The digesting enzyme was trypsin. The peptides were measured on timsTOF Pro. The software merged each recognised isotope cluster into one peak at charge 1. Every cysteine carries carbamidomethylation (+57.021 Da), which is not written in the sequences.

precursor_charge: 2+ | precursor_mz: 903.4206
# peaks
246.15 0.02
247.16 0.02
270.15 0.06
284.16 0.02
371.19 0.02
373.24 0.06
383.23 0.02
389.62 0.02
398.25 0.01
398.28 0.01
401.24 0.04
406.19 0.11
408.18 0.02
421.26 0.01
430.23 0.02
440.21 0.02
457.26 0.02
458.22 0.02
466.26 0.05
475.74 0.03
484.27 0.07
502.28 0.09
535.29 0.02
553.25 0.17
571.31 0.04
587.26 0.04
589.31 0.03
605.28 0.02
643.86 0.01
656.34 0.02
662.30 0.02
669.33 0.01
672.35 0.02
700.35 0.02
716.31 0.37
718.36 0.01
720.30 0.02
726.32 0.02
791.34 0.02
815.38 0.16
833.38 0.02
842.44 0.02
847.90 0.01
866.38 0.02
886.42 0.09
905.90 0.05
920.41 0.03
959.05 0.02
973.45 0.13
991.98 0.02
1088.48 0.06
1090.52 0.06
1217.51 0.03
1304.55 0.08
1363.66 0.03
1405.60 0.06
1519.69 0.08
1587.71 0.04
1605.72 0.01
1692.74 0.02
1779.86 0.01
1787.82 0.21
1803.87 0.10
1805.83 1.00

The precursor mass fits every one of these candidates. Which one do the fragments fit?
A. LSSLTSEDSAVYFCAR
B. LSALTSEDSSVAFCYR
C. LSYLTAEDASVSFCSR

Option A: LSSLTSEDSAVYFCAR. b and y ions matched: 20 for A, 5 for B and 2 for C.

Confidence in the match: 99%
Interpreted peaks: y2 (246.15), y3 (406.19), y4 (553.25), y5 (716.31), y6 (815.38), y7 (886.42), y8 (973.45), y9 (1088.48), y10 (1217.51), y11 (1304.55), y12 (1405.60), y14 (1605.72), y15 (1692.74), b4 (401.24), b5 (502.28), b6 (589.31), b7 (718.36), b8 (833.38), b9 (920.41), b11 (1090.52), y14-H2O (1587.71), b3-H2O (270.15), b4-H2O (383.23), b5-H2O (484.27), b6-H2O (571.31), b7-H2O (700.35), prec (1805.83)